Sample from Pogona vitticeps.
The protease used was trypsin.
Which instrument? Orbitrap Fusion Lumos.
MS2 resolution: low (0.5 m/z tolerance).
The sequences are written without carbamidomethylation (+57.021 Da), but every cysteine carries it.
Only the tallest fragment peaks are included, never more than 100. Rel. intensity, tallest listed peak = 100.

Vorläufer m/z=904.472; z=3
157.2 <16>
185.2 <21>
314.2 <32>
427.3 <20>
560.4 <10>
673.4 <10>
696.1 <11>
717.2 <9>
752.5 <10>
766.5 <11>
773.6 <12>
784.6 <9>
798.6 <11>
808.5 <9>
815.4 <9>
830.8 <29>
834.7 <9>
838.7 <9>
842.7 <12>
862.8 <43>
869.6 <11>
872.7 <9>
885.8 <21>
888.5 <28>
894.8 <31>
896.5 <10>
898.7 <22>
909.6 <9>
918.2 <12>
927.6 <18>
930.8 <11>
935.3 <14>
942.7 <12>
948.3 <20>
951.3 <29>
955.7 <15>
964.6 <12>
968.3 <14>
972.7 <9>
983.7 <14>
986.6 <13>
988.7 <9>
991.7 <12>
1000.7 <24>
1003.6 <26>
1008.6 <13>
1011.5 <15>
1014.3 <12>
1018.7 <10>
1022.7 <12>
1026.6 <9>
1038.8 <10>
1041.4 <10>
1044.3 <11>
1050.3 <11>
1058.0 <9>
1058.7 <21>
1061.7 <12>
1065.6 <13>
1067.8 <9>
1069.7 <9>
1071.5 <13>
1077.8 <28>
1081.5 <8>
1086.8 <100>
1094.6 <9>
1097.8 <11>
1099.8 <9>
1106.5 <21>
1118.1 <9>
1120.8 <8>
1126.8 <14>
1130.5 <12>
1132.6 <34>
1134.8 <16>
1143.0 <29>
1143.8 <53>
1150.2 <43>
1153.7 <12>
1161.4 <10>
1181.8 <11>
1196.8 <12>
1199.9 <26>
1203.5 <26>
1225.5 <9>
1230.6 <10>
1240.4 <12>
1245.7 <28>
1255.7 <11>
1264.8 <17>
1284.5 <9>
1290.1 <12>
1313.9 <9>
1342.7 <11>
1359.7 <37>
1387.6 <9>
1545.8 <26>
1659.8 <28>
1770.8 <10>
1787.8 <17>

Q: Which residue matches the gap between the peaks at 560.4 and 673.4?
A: The gap equals 113.0 and corresponds to leucine or isoleucine (L/I), which has a residue mass of 113.1.

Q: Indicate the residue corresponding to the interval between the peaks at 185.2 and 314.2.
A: The spacing of 129.0 matches glutamate (E), whose residue mass is 129.0.

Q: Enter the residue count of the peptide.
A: It contains 23 residues.

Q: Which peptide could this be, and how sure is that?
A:
1. AIEILGDVIQNWNLEDSQIEKQR (99%)

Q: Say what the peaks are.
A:
m/z 157.2: a2+ or y1-H2O+
m/z 185.2: b2+
m/z 314.2: b3+
m/z 427.3: b4+
m/z 560.4: y4+
m/z 673.4: y5+
m/z 773.6: y12++
m/z 830.8: y13++
m/z 888.5: y7+
m/z 894.8: y14++
m/z 898.7: prec-H2O+++
m/z 951.3: y15++
m/z 1000.7: y16++
m/z 1003.6: y8+
m/z 1067.8: b19-H2O++
m/z 1086.8: y18++
m/z 1132.6: y9+
m/z 1199.9: y20++
m/z 1245.7: y10+
m/z 1342.7: y11-NH3+
m/z 1359.7: y11+
m/z 1545.8: y12+
m/z 1659.8: y13+
m/z 1770.8: y14-NH3+
m/z 1787.8: y14+

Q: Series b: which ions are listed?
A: b2, b3 and b4.

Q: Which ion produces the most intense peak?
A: m/z 1086.8: y18++, the last 18 residues (GDVIQNWNLEDSQIEKQR), charge 2+.

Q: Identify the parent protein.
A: Cytochrome b-c1 complex subunit 1, mitochondrial (UQCRC1, A0A6J0TZD8), residues 145 to 167.

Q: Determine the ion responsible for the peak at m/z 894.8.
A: The peak at m/z 894.8 is assigned to y14++, which represents the last 14 residues (QNWNLEDSQIEKQR), charge 2+.